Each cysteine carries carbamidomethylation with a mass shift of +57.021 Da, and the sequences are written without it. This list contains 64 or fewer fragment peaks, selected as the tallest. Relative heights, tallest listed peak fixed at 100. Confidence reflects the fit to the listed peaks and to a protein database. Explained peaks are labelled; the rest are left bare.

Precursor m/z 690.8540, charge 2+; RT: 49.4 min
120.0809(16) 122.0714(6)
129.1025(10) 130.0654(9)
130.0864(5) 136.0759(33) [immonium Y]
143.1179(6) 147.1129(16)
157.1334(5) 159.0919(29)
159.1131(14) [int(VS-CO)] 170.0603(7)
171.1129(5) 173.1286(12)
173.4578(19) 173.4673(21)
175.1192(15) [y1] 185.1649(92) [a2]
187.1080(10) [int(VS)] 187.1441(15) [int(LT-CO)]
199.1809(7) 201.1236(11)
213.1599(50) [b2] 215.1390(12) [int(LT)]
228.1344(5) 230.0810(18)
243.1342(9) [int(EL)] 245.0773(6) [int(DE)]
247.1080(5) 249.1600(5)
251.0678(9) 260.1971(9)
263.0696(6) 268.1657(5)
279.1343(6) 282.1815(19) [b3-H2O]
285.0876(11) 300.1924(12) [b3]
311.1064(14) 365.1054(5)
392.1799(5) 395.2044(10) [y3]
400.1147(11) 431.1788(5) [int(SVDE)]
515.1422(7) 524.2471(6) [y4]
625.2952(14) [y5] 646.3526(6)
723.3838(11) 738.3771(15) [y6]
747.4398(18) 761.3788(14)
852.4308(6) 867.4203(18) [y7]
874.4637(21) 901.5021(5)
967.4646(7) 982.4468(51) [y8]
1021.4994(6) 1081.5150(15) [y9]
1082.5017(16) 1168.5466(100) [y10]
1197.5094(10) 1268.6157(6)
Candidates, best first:
* IVSVDELTEYGR [very strong, 99%]
Modifications: none
Formula: C60H97N15O22
Precursor mass error: +0.1 ppm
Matched intensity: 55%
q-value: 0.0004
Neutral mass: 1379.693 Da
Residues the ladder does not order: I1-V2, Y10-G11

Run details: The protease used was trypsin. Instrument used: Orbitrap Fusion. Fragmentation used: HCD.